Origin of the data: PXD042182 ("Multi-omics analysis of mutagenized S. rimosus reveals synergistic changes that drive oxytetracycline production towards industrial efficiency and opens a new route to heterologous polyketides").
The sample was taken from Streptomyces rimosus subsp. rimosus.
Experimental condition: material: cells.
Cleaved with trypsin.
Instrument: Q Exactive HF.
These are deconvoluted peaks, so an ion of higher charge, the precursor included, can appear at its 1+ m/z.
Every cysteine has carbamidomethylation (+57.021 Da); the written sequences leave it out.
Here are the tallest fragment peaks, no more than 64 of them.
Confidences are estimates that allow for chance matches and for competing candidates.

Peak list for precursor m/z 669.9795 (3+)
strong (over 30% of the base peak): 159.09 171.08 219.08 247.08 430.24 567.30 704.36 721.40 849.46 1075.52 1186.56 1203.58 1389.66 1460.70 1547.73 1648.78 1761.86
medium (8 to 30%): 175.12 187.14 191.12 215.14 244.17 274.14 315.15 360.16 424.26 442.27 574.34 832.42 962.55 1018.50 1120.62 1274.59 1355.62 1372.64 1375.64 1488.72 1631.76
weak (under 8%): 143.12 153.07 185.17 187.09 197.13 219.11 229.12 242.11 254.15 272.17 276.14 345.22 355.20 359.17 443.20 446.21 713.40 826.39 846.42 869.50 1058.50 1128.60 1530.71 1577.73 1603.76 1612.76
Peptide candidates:
- DMITSAWQGWQHHRPSA 0.99
Mods: none
Chemical formula: C88H126N28O25S
Mass error: -0.1 ppm
Protein: UDP-glucose 4-epimerase (galE3, A0ABY3Z6Q0)
Protein positions: 309-325
Peak annotations: 159.09 immonium W, 187.14 internal IT-CO, 197.13 internal IT-H2O, 215.14 internal IT, 219.08 a2, 247.08 b2, 274.14 y3, 315.15 internal WQ, 360.16 b3, 430.24 y4, 443.20 b4-H2O, 446.21 internal TSAW, 567.30 y5, 704.36 y6, 832.42 y7, 1018.50 y8, 1058.50 y9-NH3, 1075.52 y9, 1186.56 y10-NH3, 1203.58 y10, 1372.64 y11-NH3, 1389.66 y11, 1460.70 y12, 1530.71 y13-NH3, 1547.73 y13, 1631.76 y14-NH3, 1648.78 y14, 1761.86 y15